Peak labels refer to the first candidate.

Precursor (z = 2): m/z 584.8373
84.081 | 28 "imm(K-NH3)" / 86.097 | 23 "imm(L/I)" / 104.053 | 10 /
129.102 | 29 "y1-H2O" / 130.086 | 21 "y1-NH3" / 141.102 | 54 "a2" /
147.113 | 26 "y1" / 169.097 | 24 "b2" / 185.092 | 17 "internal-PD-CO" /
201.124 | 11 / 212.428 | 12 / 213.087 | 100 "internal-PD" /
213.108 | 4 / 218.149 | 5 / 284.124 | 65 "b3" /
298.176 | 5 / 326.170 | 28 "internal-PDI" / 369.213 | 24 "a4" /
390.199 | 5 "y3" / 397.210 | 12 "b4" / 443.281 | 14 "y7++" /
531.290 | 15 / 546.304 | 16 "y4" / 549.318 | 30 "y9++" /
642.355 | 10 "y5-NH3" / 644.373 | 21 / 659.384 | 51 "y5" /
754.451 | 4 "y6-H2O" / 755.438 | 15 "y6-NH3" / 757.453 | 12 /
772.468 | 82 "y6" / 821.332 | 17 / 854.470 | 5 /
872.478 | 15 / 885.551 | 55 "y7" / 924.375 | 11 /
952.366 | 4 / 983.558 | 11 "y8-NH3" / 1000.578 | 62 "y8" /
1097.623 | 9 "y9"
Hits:
#1 APDIIIRNEK: 99%
PTMs: none; Theoretical neutral mass: 1167.6612 Da; Error: -1.0 ppm; Matched intensity: 85%; Backbone bonds with an ion: 8 of 9; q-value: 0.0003; Residues the ladder does not order: N8-E9

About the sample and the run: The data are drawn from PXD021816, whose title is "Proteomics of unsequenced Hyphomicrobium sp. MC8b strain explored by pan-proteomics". Species of origin: Hyphomicrobium sp. MC8b. The peptides result from digestion with trypsin. Spectra from Q Exactive HF.